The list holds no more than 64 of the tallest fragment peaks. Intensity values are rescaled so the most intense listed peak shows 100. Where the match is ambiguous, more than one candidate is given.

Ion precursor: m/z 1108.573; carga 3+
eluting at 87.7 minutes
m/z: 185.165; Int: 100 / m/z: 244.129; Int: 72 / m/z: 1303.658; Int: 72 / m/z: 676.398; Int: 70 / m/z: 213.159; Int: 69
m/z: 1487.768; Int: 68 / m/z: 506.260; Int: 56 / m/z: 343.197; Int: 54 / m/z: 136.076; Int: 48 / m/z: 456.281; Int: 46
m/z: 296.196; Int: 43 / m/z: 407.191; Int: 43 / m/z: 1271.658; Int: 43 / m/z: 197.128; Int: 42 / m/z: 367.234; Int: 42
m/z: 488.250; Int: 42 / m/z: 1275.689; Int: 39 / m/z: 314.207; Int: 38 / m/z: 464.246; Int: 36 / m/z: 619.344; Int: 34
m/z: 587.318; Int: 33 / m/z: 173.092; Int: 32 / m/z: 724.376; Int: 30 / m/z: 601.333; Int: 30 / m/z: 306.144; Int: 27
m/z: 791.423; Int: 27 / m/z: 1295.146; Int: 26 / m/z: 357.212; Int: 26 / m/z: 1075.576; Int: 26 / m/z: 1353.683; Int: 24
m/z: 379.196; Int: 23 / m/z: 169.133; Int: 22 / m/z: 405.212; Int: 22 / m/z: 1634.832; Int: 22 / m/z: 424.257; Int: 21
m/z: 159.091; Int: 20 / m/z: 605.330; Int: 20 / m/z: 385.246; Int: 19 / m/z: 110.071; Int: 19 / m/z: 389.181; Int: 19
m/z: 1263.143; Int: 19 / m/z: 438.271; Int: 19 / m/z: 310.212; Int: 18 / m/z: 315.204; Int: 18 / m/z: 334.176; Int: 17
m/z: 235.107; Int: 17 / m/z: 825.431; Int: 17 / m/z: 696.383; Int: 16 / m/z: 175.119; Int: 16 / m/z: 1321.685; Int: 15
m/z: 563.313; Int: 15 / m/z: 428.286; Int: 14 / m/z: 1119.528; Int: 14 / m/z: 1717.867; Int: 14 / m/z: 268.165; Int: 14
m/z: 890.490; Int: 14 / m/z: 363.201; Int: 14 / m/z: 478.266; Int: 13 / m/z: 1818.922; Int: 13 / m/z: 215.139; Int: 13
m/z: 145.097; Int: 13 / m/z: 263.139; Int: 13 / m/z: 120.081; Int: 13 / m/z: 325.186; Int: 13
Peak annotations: {"175.119": "y1", "363.201": "y3", "464.246": "y4", "563.313": "y5", "676.398": "y6", "791.423": "y7", "890.490": "y8", "1075.576": "y10", "1275.689": "y12", "1487.768": "y14", "1634.832": "y15", "1303.658": "y23^2", "213.159": "b2", "314.207": "b3", "385.246": "b4", "456.281": "b5", "619.344": "b6", "1717.867": "y16-64", "1295.146": "y23-17^2", "296.196": "b3-18", "367.234": "b4-18", "438.271": "b5-18", "601.333": "b6-18", "1818.922": "b16-18", "185.165": "a2", "428.286": "a5", "145.097": "int(TA-28)", "169.133": "int(VP-28)", "173.092": "int(TA)", "197.128": "int(VP)", "215.139": "int(IT)", "235.107": "int(AY)", "244.129": "int(TAA)", "263.139": "int(YV)", "306.144": "int(AAY)", "310.212": "int(PVI)", "334.176": "int(AYV)", "357.212": "int(ITAA)", "405.212": "int(AAYV)", "407.191": "int(TAAY)", "424.257": "int(PVIN)", "587.318": "int(PVINY)", "724.376": "int(PVINYH)", "110.071": "imm. H", "120.081": "imm. F", "136.076": "imm. Y"}
Peptide call: VITAAYVPVINYHTM[Oxidation]FPDSINAVDLVTSTR
Confidence: near certain
Other contenders: none found
Chemical formula: C150H235N37O46S
Calculated mass: 3322.6908 Da
Backbone bonds with an ion: 17 of 29
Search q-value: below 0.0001
Protein's organism: Drosophila melanogaster
Observed mass: 3322.697 Da

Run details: Sample: Drosophila melanogaster. Digestion: trypsin. Fragmentation by HCD; spectra measured on Q Exactive.